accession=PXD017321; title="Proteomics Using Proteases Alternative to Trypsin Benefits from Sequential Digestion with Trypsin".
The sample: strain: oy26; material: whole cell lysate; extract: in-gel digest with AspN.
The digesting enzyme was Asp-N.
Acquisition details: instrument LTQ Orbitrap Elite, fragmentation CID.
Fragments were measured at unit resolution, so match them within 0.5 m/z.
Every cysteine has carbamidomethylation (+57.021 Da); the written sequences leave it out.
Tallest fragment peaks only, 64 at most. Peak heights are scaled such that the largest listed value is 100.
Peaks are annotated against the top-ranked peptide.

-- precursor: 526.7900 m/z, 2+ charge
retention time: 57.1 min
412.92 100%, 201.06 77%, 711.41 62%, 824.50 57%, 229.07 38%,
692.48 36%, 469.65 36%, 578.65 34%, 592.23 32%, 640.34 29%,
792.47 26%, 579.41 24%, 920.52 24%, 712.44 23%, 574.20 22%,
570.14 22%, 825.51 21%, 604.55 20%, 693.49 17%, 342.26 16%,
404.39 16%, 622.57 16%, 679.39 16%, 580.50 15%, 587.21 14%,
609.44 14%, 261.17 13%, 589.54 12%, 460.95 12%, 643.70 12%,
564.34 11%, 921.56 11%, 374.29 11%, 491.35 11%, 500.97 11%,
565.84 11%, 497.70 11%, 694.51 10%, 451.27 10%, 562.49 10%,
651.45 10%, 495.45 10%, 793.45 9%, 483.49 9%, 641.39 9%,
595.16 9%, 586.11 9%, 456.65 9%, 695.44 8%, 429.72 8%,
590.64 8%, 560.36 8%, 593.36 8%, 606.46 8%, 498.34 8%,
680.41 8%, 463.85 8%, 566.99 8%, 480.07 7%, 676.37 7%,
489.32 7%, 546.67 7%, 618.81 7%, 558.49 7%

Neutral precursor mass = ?
Subtract 1.00728 from the m/z and multiply the result by 2: 1051.565 Da.

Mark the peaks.
412.92 is y7²⁺ | 201.06 is a2 | 711.41 is y6 | 824.50 is y7 | 229.07 is b2 | 469.65 is y8²⁺ | 640.34 is y5 | 792.47 is b7 | 920.52 is b8 | 712.44 is y6 13C | 825.51 is y7 13C | 342.26 is b3 | 679.39 is b6 | 261.17 is y2 | 921.56 is b8 13C | 374.29 is y3 | 793.45 is b7 13C | 641.39 is y5 13C | 680.41 is b6 13C

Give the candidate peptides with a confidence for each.
DILAEHLKN
ID confidence: 99%
Lower-ranked matches: nothing close

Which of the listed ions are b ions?
b2, b3, b6, b7 and b8.

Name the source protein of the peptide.
Hexokinase-1 (hxk1, Q09756), residues 476 to 484.

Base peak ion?
mz=412.92; ion=y7²⁺; description=the last 7 residues (LAEHLKN), charge 2+